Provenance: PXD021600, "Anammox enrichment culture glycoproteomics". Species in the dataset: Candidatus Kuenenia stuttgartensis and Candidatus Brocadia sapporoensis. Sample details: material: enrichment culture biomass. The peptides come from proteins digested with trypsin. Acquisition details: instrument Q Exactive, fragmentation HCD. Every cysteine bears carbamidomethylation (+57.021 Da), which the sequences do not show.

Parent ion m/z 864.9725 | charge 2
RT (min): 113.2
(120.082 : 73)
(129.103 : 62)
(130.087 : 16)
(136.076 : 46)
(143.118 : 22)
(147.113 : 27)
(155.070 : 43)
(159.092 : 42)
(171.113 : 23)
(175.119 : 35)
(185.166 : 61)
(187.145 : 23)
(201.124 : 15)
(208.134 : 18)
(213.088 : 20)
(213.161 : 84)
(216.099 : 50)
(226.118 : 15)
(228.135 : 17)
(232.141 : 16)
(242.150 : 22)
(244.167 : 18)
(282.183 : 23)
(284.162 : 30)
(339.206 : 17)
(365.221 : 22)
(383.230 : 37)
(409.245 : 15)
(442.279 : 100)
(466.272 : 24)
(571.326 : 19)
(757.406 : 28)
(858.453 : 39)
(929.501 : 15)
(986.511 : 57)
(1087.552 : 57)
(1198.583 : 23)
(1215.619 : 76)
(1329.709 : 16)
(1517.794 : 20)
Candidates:
* VISTIQTGATWEPLGR, near certain, 99%
Modifications: none; Chemical formula: C77H125N21O24; Precursor mass error: +5.7 ppm; Explained intensity: 58%; Cleavages seen: 11 of 15; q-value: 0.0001; Order taken from the database: V1-I2, S3-I5, P13-L14
Matched peaks:
| m/z | ion |
|---|---|
| 175.12 | y1 +R |
| 232.14 | y2 +G |
| 442.28 | y4 +PL |
| 571.33 | y5 +E |
| 757.41 | y6 +W |
| 858.45 | y7 +T |
| 929.50 | y8 +A |
| 986.51 | y9 +G |
| 1087.55 | y10 +T |
| 1215.62 | y11 +Q |
| 213.16 | b2 +VI |
| 1198.58 | y11-NH3 |
| 282.18 | b3-H2O |
| 383.23 | b4-H2O |
| 185.17 | a2 |
| 143.12 | internal LG-CO |
| 171.11 | internal LG |
| 201.12 | internal IS |
| 242.15 | internal IQ |
| 159.09 | imm W |